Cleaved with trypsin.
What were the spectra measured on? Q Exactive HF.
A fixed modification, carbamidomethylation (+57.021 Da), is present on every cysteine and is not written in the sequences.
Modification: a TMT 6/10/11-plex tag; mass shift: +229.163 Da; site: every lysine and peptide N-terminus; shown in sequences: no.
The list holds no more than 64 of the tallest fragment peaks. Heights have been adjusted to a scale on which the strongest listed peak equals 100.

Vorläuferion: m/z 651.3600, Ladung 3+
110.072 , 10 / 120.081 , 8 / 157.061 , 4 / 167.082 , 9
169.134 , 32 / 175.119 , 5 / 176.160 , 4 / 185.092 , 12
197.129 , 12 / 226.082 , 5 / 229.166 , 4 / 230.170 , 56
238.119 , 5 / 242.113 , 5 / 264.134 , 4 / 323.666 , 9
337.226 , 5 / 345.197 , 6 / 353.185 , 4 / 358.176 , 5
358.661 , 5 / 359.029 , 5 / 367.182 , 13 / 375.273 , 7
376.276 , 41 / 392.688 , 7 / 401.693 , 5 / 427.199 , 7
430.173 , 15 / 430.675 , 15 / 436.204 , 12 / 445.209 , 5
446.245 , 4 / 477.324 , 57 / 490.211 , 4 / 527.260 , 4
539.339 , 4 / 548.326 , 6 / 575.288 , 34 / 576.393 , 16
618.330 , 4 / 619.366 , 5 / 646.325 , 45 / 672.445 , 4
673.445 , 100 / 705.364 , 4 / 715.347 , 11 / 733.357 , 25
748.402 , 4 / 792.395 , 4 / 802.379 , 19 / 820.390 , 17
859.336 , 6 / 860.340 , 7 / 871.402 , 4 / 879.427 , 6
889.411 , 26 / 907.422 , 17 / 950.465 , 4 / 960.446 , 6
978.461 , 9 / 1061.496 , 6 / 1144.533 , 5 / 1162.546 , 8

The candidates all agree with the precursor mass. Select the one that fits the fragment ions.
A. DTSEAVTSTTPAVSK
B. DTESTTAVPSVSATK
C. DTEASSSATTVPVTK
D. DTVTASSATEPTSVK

It is C, DTEASSSATTVPVTK. Count the b and y ions that match: 4 for A, 5 for B, 13 for C and 4 for D.

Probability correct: 99%
Annotation: 169.134 [VP-CO internal]; 197.129 [VP internal]; 230.170 [whole tag]; 337.226 [y4^2+]; 345.197 [b1]; 376.276 [y1]; 446.245 [b2]; 477.324 [y2]; 575.288 [b3]; 576.393 [y3]; 618.330 [a4]; 646.325 [b4]; 673.445 [y4]; 705.364 [a5]; 715.347 [b5-H2O]; 733.357 [b5]; 792.395 [a6]; 802.379 [b6-H2O]; 820.390 [b6]; 879.427 [a7]; 889.411 [b7-H2O]; 907.422 [b7]; 950.465 [a8]; 960.446 [b8-H2O]; 978.461 [b8]; 1061.496 [b9-H2O]; 1162.546 [b10-H2O]
Probably co-isolated: CHGCDFPVEAGDK, 3+, precursor 650.65. Ions: 527.260 [b2]; 548.326 [y3]; 619.366 [y4]; 748.402 [y5]; 859.336 [b5]